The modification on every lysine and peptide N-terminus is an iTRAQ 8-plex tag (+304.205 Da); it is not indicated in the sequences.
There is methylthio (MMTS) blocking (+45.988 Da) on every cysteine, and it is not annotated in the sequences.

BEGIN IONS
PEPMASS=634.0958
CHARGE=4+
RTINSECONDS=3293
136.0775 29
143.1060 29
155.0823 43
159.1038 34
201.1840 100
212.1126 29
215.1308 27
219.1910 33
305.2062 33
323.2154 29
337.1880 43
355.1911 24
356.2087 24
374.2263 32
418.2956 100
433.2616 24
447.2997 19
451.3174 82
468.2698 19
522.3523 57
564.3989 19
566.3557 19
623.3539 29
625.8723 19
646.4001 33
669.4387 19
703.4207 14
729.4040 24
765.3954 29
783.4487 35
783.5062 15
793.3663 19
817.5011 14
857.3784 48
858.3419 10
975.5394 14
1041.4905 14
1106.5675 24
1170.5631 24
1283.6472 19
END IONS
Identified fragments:
451.3174	y1
522.3523	y2
625.8723	y9²⁺
857.3784	b6
1041.4905	b8
1170.5631	b9
1283.6472	b10
Possible sequences:
1. SM(ox)M(ox)GGGLAEIPGLSINFAK - 90%
Precursor mass error: -0.0 ppm | Protein match: Peroxisomal multifunctional enzyme type 2 (HSD17B4, P51659)

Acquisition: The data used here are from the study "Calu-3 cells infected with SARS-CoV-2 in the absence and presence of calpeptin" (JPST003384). This sample is of Homo sapiens origin. Experimental condition: strain: Calu-3; material: cells. Cleavage enzyme: trypsin. The experiment used TripleTOF 5600 as its mass spectrometer.